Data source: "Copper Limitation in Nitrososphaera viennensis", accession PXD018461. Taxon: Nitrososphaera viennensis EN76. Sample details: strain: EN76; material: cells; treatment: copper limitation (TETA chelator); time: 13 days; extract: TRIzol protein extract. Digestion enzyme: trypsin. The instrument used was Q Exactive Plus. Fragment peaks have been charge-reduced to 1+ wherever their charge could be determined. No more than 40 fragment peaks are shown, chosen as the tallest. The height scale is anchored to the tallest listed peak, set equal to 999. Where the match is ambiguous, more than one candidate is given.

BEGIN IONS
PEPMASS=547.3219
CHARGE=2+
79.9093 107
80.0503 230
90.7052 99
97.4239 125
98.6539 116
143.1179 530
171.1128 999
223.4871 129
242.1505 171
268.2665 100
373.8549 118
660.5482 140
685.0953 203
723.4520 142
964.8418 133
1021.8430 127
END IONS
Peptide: VAAELGAHVVK
Match confidence: 0.90
Modifications: none
Error: +0.1 ppm
Matched intensity: 53%
Bond coverage: 3 of 10
Source protein: Putative aldolase LsrF (lsrF, A0A060HEH8)
Taxon: Nitrososphaera viennensis
Neutral mass: 1092.629 Da
Explained peaks:
- 723.4520: y7
- 171.1128: b2 +VA
- 242.1505: b3 +A
- 143.1179: a2